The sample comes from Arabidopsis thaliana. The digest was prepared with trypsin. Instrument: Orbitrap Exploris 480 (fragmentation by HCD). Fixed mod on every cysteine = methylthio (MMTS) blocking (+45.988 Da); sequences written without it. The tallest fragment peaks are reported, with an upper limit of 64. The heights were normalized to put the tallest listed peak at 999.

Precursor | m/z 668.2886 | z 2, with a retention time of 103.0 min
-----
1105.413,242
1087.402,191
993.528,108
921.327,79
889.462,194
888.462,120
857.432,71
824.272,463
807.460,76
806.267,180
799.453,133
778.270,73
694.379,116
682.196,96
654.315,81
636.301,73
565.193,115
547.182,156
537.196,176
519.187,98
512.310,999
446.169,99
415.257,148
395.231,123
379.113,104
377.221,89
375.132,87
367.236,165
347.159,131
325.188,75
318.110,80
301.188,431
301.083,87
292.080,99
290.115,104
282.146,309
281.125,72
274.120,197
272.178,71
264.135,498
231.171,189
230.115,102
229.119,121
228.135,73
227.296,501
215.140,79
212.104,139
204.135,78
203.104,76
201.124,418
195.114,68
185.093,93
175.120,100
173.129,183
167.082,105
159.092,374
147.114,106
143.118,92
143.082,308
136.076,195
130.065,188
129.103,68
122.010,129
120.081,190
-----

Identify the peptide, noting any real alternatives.
AACSWSGDPPSIV (confidence 99%)

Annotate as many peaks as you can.
b2 (143.082), immonium W (159.092), y2 (231.171), internal PPS-H2O (264.135), internal PPS (282.146), b3 (292.080), b4 (379.113), internal PPSI (395.231), y4 (415.257), internal WSGD (446.169), y5 (512.310), a5 (537.196), b5-H2O (547.182), b5 (565.193), b8-H2O (806.267), b8 (824.272), b9 (921.327), b11-H2O (1087.402), b11 (1105.413)

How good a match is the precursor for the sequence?
With a calculated m/z of 668.2890, the error comes to -0.6 ppm.

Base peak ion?
m/z 512.310 corresponds to y5, i.e. the last 5 residues (PPSIV), charge 1+.